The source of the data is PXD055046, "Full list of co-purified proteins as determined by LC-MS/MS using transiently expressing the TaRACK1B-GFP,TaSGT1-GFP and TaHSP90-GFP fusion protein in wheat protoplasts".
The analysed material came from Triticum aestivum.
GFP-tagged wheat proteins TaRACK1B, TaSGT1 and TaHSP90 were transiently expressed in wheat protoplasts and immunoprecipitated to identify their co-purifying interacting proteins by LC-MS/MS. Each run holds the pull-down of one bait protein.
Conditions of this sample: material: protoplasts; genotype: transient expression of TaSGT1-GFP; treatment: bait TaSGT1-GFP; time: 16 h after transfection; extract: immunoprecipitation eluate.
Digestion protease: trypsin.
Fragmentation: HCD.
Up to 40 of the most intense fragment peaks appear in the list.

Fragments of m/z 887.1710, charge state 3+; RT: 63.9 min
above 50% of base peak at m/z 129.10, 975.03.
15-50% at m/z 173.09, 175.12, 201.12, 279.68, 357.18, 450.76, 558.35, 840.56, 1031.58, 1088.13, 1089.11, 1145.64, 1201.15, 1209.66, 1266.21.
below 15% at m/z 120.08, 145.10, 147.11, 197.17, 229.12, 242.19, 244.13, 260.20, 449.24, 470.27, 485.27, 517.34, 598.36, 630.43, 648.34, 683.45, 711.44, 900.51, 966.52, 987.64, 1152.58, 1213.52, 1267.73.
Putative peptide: KLQDLLPTIINQLGPDNLDNLRR, good, 90%
Modified residues: none; Elemental formula: C116H199N35O36; Theoretical neutral mass: 2658.4817 Da; Intensity explained: 64%; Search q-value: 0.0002; Observed mass: 2658.491 Da; Order taken from the database: P7-D16, N17-D19, N20-R22
Assigned peaks: 175.12 [y1 +R] | 558.35 [y4 +NLR] | 279.68 [y4^2] | 900.51 [y7 +NLD] | 450.76 [y7^2] | 975.03 [y17^2] | 1031.58 [y18^2 +L] | 1088.13 [y19^2 +L] | 1145.64 [y20^2 +D] | 1209.66 [y21^2 +Q] | 1266.21 [y22^2 +L] | 242.19 [b2 +KL] | 485.27 [b4 +QD] | 598.36 [b5 +L] | 711.44 [b6 +L] | 1152.58 [y10-NH3] | 966.52 [y17-NH3^2] | 1201.15 [y21-NH3^2] | 683.45 [a6] | 201.12 [int. DL-CO] | 229.12 [int. DL] | 357.18 [int. LQD]